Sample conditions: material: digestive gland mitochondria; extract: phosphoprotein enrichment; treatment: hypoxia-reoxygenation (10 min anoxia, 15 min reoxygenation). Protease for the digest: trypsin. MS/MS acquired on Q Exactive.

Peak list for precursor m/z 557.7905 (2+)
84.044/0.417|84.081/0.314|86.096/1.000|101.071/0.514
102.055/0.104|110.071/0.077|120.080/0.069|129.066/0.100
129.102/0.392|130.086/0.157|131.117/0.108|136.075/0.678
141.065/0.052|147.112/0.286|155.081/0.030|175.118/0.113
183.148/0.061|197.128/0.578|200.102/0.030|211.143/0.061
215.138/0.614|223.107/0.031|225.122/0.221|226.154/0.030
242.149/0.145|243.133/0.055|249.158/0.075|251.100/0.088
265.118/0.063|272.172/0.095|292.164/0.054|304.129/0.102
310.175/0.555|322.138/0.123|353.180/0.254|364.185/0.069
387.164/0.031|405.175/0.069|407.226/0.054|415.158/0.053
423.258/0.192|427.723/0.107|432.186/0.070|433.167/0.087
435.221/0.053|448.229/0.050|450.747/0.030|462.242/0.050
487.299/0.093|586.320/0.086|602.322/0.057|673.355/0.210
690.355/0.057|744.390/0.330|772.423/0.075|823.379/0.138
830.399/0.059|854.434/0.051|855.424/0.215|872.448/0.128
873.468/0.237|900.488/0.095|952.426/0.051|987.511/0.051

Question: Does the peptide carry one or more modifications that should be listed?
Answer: No.

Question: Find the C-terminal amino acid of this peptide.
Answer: K = lysine.

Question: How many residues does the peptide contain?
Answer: 9 residues in total.

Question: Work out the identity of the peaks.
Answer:
147.112	y1
310.175	y2
423.258	y3
586.320	y4
673.355	y5
744.390	y6
872.448	y7
243.133	b2
129.102	y1-18
130.086	y1-17
292.164	y2-18
364.185	y6-17^2
854.434	y7-18
855.424	y7-17
427.723	y7-18^2
225.122	b2-18
353.180	b3-18
102.055	a1
215.138	a2
200.102	internal QA
223.107	internal SY-28
242.149	internal LQ
251.100	internal SY
304.129	internal ASY-18
322.138	internal ASY
435.221	internal ASYI
84.044	immonium E-18
84.081	immonium K-17
86.096	immonium L/I
101.071	immonium Q
136.075	immonium Y

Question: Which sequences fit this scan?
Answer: ELQASYIYK (0.99)

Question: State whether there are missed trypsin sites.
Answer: Missed cleavages: none.

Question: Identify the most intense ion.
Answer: At m/z 86.096: immonium L/I, corresponding to the immonium ion of leucine or isoleucine.

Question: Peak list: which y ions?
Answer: y1, y2, y3, y4, y5, y6 and y7.